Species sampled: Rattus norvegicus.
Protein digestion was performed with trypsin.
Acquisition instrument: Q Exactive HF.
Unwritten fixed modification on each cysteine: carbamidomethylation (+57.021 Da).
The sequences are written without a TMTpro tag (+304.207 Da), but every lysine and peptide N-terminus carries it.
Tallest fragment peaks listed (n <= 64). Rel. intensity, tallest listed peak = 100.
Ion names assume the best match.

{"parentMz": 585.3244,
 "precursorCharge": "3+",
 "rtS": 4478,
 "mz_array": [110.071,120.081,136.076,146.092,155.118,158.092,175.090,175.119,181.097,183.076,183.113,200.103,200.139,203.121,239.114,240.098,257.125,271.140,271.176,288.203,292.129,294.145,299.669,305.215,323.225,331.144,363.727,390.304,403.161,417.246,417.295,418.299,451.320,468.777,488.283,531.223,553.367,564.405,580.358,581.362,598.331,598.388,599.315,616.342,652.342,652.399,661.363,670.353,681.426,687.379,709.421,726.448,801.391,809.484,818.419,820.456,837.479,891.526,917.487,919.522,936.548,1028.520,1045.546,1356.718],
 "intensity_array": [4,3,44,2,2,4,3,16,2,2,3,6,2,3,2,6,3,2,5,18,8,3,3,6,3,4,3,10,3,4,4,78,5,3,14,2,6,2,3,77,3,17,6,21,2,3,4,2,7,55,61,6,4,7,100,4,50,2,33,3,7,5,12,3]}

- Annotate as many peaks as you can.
  818.419 -> y7; 418.299 -> b1; 581.362 -> b2; 709.421 -> b3; 687.379 -> y6; 837.479 -> b4; 136.076 -> Imm-Y; 917.487 -> y8; 616.342 -> y5; 288.203 -> y2; 175.119 -> y1; 488.283 -> y4; 1045.546 -> y9; 390.304 -> a1; 292.129 -> internal YQ; 809.484 -> a4; 936.548 -> b5; 681.426 -> a3; 599.315 -> y5-NH3; 553.367 -> a2; 305.215 -> cleaved tag; 200.103 -> internal AQ; 271.176 -> y2-NH3; 1028.520 -> y9-NH3; 801.391 -> y7-NH3; 820.456 -> b4-NH3; 331.144 -> internal MAQ; 158.092 -> y1-NH3; 417.246 -> y3; 257.125 -> internal QQ; 598.331 -> y5-H2O; 919.522 -> b5-NH3; 299.669 -> y5-H2O²⁺; 271.140 -> internal AQA; 670.353 -> y6-NH3

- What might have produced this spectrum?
  LYQQVMAQAELR (0.99)